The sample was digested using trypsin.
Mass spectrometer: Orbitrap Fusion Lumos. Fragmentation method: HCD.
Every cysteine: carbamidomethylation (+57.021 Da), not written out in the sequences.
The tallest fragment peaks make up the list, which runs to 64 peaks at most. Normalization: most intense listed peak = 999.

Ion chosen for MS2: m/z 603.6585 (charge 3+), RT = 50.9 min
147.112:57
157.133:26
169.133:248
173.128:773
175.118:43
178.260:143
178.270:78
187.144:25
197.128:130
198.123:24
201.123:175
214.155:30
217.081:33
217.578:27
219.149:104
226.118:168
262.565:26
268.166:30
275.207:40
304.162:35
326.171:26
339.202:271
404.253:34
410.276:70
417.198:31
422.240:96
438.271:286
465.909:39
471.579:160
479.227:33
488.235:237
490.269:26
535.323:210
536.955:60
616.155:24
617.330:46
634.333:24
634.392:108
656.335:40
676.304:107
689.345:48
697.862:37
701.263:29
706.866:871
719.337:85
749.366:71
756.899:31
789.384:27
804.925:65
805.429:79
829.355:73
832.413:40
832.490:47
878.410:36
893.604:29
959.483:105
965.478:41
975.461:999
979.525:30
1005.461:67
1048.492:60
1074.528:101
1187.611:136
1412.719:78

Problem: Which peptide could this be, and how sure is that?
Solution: SLPVPQLVPETEDEKK
Confidence: 99%
Alternatives: -

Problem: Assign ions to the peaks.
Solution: y1 = 147.11; int(PV-CO) = 169.13; a2 = 173.13; int(PV) = 197.13; int(PQ-CO) = 198.12; b2 = 201.12; int(PQ) = 226.12; y2 = 275.21; int(VPE) = 326.17; int(PQL) = 339.20; y3 = 404.25; int(PVPQ) = 422.24; int(VPQL) = 438.27; y8-H2O^2+ = 479.23; y8^2+ = 488.24; int(PVPQL) = 535.32; y14^3+ = 536.96; int(PVPQLV) = 634.39; y12-H2O^2+ = 697.86; int(PETEDE) = 701.26; y12^2+ = 706.87; y6 = 749.37; y14^2+ = 804.93; y14^2+ isotope = 805.43; y7 = 878.41; y8 = 975.46; y9 = 1074.53; y10 = 1187.61; y12 = 1412.72
Likely co-fragmented peptide: SLDTLGWEER, charge 2, m/z 603.29; its peaks: y1 = 175.12; y2 = 304.16; b4 = 417.20; y5 = 676.30; y6 = 789.38; y8 = 1005.46